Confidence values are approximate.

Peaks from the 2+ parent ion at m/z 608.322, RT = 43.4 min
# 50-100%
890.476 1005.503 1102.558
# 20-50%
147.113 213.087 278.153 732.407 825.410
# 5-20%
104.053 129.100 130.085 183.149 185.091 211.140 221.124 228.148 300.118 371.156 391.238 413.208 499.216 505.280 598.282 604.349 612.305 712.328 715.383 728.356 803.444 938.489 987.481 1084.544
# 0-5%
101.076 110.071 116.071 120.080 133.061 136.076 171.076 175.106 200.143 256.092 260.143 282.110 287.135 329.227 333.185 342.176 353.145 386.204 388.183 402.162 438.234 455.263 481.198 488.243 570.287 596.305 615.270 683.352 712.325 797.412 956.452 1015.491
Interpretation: LPDSAQVNIMK
How sure: 0.99
Mods: none
Share of listed intensity explained: 79%
Bond coverage: 10 of 10
Measured neutral mass: 1214.629 Da
Cleavage: one end was not made by the enzyme
Order taken from the database: none
Fragment ions:
m/z 104.053: immonium M
m/z 130.085: y1-NH3
m/z 147.113: y1
m/z 183.149: a2
m/z 185.091: int(PD-CO)
m/z 213.087: int(PD)
m/z 260.143: y2-H2O
m/z 278.153: y2
m/z 282.110: int(PDS-H2O)
m/z 287.135: int(SAQ)
m/z 300.118: int(PDS)
m/z 342.176: int(QVN)
m/z 371.156: int(PDSA)
m/z 386.204: int(SAQV)
m/z 391.238: y3
m/z 402.162: int(DSAQ)
m/z 455.263: int(QVNI)
m/z 499.216: int(PDSAQ)
m/z 505.280: y4
m/z 598.282: int(PDSAQV)
m/z 604.349: y5
m/z 715.383: y6-NH3
m/z 732.407: y6
m/z 797.412: a8
m/z 803.444: y7
m/z 825.410: b8
m/z 890.476: y8
m/z 938.489: b9
m/z 1005.503: y9
m/z 1084.544: y10-H2O
m/z 1102.558: y10

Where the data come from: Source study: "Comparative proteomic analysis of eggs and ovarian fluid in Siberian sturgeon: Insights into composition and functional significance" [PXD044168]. Sampled organism(s): Acipenser baerii. Digested with trypsin. Instrument | Orbitrap Exploris 480.